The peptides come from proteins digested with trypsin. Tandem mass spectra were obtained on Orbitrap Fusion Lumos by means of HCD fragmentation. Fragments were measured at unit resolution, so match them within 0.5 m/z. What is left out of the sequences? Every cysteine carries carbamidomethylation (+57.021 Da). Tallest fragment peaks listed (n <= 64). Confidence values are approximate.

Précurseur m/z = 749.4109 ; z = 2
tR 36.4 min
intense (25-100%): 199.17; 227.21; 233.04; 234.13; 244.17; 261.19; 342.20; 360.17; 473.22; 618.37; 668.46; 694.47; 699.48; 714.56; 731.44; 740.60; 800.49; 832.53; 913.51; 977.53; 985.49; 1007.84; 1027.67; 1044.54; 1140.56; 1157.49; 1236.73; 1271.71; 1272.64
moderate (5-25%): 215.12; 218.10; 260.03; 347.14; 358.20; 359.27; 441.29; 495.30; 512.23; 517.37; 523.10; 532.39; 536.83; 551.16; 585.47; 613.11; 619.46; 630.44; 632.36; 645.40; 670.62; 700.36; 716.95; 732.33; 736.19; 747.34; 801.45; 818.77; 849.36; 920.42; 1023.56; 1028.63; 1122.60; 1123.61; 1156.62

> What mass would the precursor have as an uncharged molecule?
1496.807 Da, i.e. (m/z − 1.00728) × 2.

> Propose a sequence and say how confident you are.
LLDENLTLLDNPK (0.99)

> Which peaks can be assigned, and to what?
800.49 is y7, 1271.71 is y11, 1272.64 is y11+i, 699.48 is y6, 199.17 is a2, 244.17 is y2, 1027.67 is y9, 473.22 is y4, 1236.73 is b11-18, 227.21 is b2, 913.51 is y8, 1140.56 is b10, 342.20 is b3, 740.60 is p-18(2+), 801.45 is y7+i, 1156.62 is y10, 700.36 is y6+i, 1028.63 is y9+i, 1123.61 is b10-17, 358.20 is y3, 1122.60 is b10-18